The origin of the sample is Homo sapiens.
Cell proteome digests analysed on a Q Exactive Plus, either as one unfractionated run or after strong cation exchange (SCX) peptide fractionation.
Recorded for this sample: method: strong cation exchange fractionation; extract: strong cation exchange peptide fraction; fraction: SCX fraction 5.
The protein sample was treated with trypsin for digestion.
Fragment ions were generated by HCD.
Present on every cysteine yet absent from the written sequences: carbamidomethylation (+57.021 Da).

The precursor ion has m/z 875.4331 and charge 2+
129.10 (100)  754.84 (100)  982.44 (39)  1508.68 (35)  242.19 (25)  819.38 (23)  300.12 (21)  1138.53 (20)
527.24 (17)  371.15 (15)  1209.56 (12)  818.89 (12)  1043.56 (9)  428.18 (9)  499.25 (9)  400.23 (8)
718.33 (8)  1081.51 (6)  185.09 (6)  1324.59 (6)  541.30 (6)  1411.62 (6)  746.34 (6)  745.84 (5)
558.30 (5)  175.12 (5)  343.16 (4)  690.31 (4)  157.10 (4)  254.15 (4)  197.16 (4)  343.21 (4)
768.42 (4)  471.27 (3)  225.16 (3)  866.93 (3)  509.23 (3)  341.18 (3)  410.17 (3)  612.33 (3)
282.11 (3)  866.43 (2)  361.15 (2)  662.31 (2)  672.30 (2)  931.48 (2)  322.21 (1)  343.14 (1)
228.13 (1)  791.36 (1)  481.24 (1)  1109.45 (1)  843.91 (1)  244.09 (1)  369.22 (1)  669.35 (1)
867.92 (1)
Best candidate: LKPSDAGVYTCSAGPAR - 99%
Modified residues: only the fixed ones
Precursor mass error: +0.0 ppm
Matched intensity: 91%
Backbone bonds with an ion: 15 of 16
Observed mass: 1748.852 Da
Residues the ladder does not order: P15-A16
Ions assigned: y_1 at 175.12, y_3 at 343.21, y_4 at 400.23, y_5 at 471.27, y_6 at 558.30, y_7 at 718.33, y_8 at 819.38, y_9 at 982.44, y_10 at 1081.51, y_11 at 1138.53, y_12 at 1209.56, y_13 at 1324.59, y_14 at 1411.62, y_15 at 1508.68, y_15^2 at 754.84, y_16^2 at 818.89, b_2 at 242.19, b_5 at 541.30, b_6 at 612.33, b_7 at 669.35, b_8 at 768.42, b_9 at 931.48, y_15-H2O^2 at 745.84, b_2-NH3 at 225.16, b_3-NH3 at 322.21, parent-H2O^2 at 866.43, int GV-CO at 129.10, int GV at 157.10, int PS at 185.09, int AGV at 228.13, int DAG at 244.09, int PSD-H2O at 282.11, int PSD at 300.12, int DAGV at 343.16, int PSDA at 371.15, int PSDAG at 428.18, int PSDAGV at 527.24, y_15-H2O^2 isotope at 746.34, parent-H2O^2 isotope at 866.93